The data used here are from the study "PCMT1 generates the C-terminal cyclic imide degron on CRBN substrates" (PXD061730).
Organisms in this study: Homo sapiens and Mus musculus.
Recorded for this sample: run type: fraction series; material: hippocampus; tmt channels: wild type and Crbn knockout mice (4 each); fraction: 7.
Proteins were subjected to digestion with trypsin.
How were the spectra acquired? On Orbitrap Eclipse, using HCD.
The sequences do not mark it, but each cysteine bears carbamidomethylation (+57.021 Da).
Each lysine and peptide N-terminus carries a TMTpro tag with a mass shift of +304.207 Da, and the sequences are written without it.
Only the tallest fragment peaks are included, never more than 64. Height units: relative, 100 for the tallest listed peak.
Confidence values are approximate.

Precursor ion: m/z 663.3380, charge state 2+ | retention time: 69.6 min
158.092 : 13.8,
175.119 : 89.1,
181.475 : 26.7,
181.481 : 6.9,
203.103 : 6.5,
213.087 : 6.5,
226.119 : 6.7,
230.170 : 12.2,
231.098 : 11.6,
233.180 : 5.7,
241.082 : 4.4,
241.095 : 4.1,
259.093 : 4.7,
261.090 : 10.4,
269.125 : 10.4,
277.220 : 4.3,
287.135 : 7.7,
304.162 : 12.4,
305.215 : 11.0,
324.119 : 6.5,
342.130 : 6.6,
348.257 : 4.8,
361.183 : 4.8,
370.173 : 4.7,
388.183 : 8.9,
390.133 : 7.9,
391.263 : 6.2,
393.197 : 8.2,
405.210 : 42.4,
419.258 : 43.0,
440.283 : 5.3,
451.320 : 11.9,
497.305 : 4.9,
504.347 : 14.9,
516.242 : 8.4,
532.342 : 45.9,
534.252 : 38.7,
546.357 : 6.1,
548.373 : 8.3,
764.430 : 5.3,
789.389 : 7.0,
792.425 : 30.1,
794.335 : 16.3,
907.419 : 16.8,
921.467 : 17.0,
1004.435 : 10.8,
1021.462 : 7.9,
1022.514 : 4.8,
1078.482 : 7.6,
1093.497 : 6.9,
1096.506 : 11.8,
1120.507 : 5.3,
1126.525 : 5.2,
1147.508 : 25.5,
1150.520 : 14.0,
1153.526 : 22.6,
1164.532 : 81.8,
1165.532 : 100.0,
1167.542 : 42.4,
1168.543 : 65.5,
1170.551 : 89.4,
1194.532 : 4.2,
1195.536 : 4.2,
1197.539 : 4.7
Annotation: 158.092 = y1-NH3, 175.119 = y1, 287.135 = y2-NH3, 304.162 = y2, 305.215 = cleaved tag, 388.183 = y3-NH3, 390.133 = internal MEE, 391.263 = a1, 405.210 = y3, 419.258 = b1, 504.347 = a2, 516.242 = y4-H2O, 532.342 = b2, 534.252 = y4, 764.430 = a4, 792.425 = b4, 794.335 = y6, 907.419 = y7, 921.467 = b5, 1022.514 = b6
Call: NIMEETER
Conf.: confident
Also possible: none
Mods: only the fixed ones | Calculated monoisotopic mass: 1324.6618 Da | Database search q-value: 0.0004 | Precursor neutral mass: 1324.661 Da